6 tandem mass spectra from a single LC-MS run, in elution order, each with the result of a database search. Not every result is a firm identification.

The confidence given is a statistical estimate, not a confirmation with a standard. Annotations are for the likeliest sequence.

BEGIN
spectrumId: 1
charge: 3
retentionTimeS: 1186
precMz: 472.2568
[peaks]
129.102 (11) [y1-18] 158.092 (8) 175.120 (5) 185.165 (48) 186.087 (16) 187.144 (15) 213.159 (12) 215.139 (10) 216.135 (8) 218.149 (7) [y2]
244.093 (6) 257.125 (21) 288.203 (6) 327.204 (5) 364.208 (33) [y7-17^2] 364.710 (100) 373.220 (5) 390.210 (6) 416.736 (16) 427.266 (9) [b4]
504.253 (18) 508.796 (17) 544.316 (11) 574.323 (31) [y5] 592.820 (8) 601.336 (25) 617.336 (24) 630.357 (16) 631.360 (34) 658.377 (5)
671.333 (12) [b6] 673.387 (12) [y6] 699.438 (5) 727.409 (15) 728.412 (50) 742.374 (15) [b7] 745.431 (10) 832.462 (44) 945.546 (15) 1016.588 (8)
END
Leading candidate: KQAVEDAVNEIAK
ID confidence: 0.90
Runners-up: none in contention
Molecular formula: C60H103N17O22
Intensity explained: 18%
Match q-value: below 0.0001
Taxon: Akkermansia muciniphila
Order taken from the database: K1-V4, E5-D6, N9-I11, A12-K13
Looks chimeric with: VINAAISKLNSAGR [z=3] - 175.120 (y1); 213.159 (b2); 327.204 (b3); 390.210 (y4); 504.253 (y5); 617.336 (y6); 745.431 (y7); 832.462 (y8); 945.546 (y9); 1016.588 (y10)

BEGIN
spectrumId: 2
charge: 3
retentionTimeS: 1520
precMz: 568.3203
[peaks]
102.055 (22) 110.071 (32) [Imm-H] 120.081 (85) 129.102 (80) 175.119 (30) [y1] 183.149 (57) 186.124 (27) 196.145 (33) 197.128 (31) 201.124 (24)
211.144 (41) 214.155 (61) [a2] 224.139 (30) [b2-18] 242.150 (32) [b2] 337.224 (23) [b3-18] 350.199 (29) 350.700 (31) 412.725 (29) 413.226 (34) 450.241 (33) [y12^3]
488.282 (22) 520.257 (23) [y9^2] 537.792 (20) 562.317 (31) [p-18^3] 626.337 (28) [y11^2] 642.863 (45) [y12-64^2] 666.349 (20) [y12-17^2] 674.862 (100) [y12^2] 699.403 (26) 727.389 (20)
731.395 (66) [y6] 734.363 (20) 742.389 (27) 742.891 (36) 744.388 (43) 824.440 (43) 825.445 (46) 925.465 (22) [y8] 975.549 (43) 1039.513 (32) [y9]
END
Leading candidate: QILPIVNGHAM(ox)QPLR
ID confidence: 0.99
Runners-up: none in contention
Molecular formula: C75H127N23O20S
Intensity explained: 41%
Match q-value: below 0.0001
Taxon: Akkermansia muciniphila
Order taken from the database: Q1-I2, I5-V6, G8-H9, A10-L14

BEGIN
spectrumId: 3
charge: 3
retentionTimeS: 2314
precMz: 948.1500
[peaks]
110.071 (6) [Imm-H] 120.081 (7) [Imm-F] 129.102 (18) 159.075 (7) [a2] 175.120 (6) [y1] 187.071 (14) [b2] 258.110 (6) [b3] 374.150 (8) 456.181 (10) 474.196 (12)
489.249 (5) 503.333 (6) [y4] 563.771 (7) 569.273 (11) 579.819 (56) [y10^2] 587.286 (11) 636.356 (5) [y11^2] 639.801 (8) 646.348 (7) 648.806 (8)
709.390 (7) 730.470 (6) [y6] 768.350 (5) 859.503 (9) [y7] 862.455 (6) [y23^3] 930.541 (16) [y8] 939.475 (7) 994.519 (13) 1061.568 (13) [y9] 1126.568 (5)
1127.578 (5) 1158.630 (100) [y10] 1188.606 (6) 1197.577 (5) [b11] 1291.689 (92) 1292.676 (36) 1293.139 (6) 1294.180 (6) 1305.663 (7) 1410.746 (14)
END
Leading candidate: GEAPLFNSHMLDASTLPMAENLKLSR
ID confidence: 0.90
Runners-up: none in contention
Molecular formula: C123H200N34O39S2
Intensity explained: 46%
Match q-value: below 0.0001
Taxon: Akkermansia muciniphila
Order taken from the database: G1-E2, P4-L11, D12-T15, N21-L22, K23-S25

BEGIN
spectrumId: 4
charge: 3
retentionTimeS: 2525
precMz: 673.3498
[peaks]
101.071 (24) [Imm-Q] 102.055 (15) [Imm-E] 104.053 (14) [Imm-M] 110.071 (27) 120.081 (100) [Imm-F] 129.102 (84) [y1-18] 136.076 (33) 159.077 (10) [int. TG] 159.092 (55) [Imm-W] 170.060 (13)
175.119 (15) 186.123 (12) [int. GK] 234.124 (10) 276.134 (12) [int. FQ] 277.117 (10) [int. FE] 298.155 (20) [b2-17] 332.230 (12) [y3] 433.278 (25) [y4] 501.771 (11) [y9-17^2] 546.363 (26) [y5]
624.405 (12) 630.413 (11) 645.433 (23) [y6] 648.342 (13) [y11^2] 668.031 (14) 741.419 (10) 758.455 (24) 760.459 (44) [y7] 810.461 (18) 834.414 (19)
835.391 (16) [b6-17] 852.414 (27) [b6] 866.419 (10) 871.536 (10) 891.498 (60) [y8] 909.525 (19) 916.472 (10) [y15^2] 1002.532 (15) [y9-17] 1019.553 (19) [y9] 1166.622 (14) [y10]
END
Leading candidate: WKNFFEFQMDVLTGKK
ID confidence: 0.99
Runners-up: none in contention
Molecular formula: C96H140N22O24S
Intensity explained: 73%
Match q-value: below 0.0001
Taxon: Akkermansia muciniphila
Order taken from the database: K2-F5, G14-K16

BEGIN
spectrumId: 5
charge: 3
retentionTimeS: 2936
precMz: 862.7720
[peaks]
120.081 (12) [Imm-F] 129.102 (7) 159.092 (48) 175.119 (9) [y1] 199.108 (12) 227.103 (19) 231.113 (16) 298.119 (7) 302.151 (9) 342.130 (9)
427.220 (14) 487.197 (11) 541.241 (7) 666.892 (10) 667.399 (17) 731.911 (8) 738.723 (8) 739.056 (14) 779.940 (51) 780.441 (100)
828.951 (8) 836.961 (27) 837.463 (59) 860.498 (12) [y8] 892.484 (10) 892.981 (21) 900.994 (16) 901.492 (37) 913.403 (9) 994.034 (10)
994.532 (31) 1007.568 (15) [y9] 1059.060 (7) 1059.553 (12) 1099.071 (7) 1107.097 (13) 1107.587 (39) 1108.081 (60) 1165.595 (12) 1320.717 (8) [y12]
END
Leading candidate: EDGVMHDQQLIAELFSNTIKAAR
ID confidence: 0.30
Runners-up: EDGVMHDQQIIAELFSNTIKAAR [0.30]; none of these [0.40]
I/L variants: identical fragment masses.

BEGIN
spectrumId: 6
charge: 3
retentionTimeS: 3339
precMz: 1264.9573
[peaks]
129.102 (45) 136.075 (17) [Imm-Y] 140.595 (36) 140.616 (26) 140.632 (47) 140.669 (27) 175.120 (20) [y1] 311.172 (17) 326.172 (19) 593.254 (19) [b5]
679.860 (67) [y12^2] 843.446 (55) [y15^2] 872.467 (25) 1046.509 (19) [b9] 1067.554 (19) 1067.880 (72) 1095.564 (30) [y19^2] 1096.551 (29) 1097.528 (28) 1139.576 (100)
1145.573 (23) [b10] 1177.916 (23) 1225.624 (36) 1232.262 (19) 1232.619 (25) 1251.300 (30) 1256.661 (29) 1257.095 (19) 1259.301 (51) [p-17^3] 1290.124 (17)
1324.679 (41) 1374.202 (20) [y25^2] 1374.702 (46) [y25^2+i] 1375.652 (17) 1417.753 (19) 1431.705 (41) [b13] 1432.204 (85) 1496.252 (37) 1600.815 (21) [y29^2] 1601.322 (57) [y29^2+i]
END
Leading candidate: VYDTNPLKDVAQSGDELFDIVDELNQVTGQGTRR
ID confidence: 0.60
Runners-up: none of these [0.40]

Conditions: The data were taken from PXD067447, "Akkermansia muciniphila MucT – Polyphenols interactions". The origin of the sample is Akkermansia muciniphila ATCC BAA-835. Sample conditions: strain: MucT (ATCC BAA-835); material: cells; medium: basal medium; treatment: vehicle control; time: 12 h. Proteins were proteolysed with trypsin. Note that the data were acquired on Orbitrap Exploris 480 with HCD fragmentation.